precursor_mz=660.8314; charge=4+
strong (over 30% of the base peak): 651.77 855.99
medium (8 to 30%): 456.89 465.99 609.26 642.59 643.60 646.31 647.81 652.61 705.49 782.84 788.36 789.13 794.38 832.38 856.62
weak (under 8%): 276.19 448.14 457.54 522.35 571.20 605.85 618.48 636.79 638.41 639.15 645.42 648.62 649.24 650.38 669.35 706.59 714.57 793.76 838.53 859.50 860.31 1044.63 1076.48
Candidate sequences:
* LFYVDFGGRRPEGSEPQSTQLEK, probability 90%
PTMs: none
Molecular formula: C117H178N32O38
Matched intensity: 36%
Bonds covered: 8 of 22
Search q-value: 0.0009
Marked peaks:
b15++: 855.99
b14-H2O++ or b14-NH3++: 782.84
y21+++: 794.38
y21-H2O+++: 788.36
y8++: 465.99
y6: 705.49
b22+++: 832.38
y5: 618.48
y2: 276.19
y14++: 793.76
b5: 638.41
y6 iso1: 706.59

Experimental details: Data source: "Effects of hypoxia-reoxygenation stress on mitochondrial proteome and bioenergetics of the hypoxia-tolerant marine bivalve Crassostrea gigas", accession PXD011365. Sample origin: Magallana gigas. Conditions of this sample: material: gill mitochondria. The proteins underwent trypsin digestion. Precursor fragmentation: CID. MS2 resolution: low (0.5 m/z tolerance).